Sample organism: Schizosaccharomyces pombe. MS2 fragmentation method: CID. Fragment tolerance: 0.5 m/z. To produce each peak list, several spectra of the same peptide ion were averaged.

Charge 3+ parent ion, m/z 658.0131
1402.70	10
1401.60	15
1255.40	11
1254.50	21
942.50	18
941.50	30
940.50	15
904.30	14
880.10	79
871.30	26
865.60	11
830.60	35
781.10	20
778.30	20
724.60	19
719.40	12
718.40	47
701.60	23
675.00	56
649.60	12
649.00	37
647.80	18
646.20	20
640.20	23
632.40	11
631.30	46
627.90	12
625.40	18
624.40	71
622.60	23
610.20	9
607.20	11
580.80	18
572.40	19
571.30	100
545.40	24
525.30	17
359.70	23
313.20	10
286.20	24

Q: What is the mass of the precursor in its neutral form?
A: The m/z less the proton mass (1.00728), all multiplied by 3, is 1971.017 Da.

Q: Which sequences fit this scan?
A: NVVVLVSTAGQGEFPQNGR, 0.99

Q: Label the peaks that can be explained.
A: 571.30 -> y5+, 880.10 -> y17++, 624.40 -> b6+, 675.00 -> y13++, 718.40 -> y6+, 631.30 -> y12++, 830.60 -> y16++, 545.40 -> y10++, 286.20 -> y5++, 359.70 -> y6++, 701.60 -> b14++, 1254.50 -> b13+, 781.10 -> y15++, 724.60 -> y14++, 572.40 -> y5+ iso1, 580.80 -> y11++, 625.40 -> b6+ iso1, 525.30 -> b5+, 1401.60 -> b14+, 940.50 -> b10+, 904.30 -> y8+, 627.90 -> b13++, 719.40 -> y6+ iso1, 865.60 -> b9-H2O+, 1255.40 -> b13+ iso1, 1402.70 -> b14+ iso1, 313.20 -> b3+

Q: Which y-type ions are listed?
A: y5, y6, y8, y10, y11, y12, y13, y14, y15, y16 and y17.

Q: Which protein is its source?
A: Sulfite reductase [NADPH] subunit beta (sir1, Q1K9C2), residues 775 to 793.

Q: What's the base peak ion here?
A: m/z 571.30 is y5+: the last 5 residues (PQNGR), charge 1+.

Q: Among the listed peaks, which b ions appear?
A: b3, b5, b6, b10, b13 and b14.